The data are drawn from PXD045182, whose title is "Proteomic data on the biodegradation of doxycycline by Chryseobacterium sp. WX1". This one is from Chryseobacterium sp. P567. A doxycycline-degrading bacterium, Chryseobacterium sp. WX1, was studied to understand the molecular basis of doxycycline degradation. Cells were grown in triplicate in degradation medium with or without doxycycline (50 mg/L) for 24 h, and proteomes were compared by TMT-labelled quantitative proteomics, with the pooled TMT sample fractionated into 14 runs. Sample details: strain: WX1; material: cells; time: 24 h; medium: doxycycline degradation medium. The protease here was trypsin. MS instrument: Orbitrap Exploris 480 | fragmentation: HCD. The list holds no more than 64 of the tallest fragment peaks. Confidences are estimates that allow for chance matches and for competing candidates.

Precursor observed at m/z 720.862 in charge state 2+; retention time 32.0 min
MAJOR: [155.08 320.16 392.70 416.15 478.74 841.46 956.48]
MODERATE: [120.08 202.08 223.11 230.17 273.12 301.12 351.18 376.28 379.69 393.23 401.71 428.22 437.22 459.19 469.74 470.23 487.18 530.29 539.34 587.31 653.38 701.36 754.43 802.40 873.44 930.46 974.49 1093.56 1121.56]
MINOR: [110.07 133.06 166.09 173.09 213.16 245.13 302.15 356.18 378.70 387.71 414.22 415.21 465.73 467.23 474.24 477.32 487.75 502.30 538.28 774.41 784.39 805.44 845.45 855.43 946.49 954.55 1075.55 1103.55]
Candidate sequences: {"[TMT6plex]-YHGNTATFPGF": "high"}
Mods: a TMT 6/10/11-plex tag on the N-terminus
Elemental formula: C65[13C]4H94N15[15N]O18
Explained intensity: 61%
Bond coverage: 10 of 10
Neutral mass: 1439.709 Da
Residues whose order the peaks leave open: none
Peak identities: 166.09 is y_1 +F, 223.11 is y_2 +G, 320.16 is y_3 +P, 467.23 is y_4 +F, 393.23 is b_1 +[TMT6plex]-Y, 530.29 is b_2 +H, 587.31 is b_3 +G, 701.36 is b_4 +N, 802.40 is b_5 +T, 401.71 is b_5++, 873.44 is b_6 +A, 437.22 is b_6++, 974.49 is b_7 +T, 487.75 is b_7++, 1121.56 is b_8 +F, 302.15 is y_3-H2O, 784.39 is b_5-H2O, 392.70 is b_5-H2O++, 855.43 is b_6-H2O, 428.22 is b_6-H2O++, 956.48 is b_7-H2O, 478.74 is b_7-H2O++, 1103.55 is b_8-H2O, 502.30 is a_2, 774.41 is a_5, 845.45 is a_6, 946.49 is a_7, 1093.56 is a_8, 155.08 is internal-PG, 173.09 is internal-TA, 245.13 is internal-FP, 110.07 is H immonium, 120.08 is F immonium, 230.17 is whole tag